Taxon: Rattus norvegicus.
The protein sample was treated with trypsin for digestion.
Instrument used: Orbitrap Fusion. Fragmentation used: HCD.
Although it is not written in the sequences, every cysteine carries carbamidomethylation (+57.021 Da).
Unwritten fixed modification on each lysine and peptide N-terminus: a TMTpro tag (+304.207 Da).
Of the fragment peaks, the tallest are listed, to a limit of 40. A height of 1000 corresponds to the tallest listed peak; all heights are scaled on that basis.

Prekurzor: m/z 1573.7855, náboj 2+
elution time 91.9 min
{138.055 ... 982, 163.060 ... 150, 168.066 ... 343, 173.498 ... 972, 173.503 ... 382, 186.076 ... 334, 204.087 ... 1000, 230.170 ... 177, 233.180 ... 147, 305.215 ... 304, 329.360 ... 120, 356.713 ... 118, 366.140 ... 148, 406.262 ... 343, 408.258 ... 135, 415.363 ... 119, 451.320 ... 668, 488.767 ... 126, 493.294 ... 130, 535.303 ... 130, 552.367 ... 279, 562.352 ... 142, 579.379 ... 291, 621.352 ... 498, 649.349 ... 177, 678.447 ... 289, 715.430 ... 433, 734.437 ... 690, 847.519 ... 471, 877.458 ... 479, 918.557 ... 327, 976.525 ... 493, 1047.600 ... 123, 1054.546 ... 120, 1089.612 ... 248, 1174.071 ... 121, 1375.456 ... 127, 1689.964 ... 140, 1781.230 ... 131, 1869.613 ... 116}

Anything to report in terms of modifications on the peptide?
No reportable modification.

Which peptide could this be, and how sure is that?
TSQLLAELNFEEDEEDTYYTK
Probability: 99%
Other contenders: none close

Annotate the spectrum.
b4 = 734.437; y1 = 451.320; b3 = 621.352; b5 = 847.519; y3 = 715.430; b1 = 406.262; b6 = 918.557; cleaved tag = 305.215; y2 = 552.367; b2 = 493.294; b7 = 1047.600

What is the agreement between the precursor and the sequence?
By calculation the m/z is 1573.7811, which means an error of +2.8 ppm.

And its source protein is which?
Regulator of nonsense transcripts 1 (Upf1, A0A0U1RS25), residues 91 to 111.

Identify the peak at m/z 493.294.
Ion: b2. m/z: 493.294. Corresponds to the first 2 residues (TS), charge 1+.